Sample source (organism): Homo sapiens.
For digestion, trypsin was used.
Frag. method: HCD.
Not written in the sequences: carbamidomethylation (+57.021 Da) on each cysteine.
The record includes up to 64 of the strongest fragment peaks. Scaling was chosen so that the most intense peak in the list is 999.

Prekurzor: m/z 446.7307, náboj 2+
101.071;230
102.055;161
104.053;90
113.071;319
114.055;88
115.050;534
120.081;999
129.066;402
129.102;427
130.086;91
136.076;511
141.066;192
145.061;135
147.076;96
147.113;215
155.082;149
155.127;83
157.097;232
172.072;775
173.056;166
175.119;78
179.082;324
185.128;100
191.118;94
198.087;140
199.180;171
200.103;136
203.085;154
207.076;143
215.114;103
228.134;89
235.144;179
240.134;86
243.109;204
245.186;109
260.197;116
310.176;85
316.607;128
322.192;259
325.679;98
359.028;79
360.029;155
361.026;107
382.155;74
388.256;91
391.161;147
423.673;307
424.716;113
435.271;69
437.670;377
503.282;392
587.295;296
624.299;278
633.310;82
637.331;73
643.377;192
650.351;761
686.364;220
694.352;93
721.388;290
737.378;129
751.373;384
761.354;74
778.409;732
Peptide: [Carbamyl]-AGAFDQLK (confidence 0.99)
Chemical formula: C39H61N11O13; Calculated mass: 891.4450 Da; Error: +2.0 ppm; Share of listed intensity explained: 44%; Protein match: Signal recognition particle subunit SRP54 (SRP54, P61011); Measured neutral mass: 891.447 Da
Assignments: 120.08 -> immonium F, 172.07 -> b2, 650.35 -> y5, 778.41 -> y7, 115.05 -> b1, 129.10 -> y1-H2O, 503.28 -> y4, 721.39 -> y6, 101.07 -> immonium Q, 147.11 -> y1, 243.11 -> b3, 391.16 -> int FDQ, 260.20 -> y2, 215.11 -> a3, 325.68 -> y5++, 388.26 -> y3, 130.09 -> y1-NH3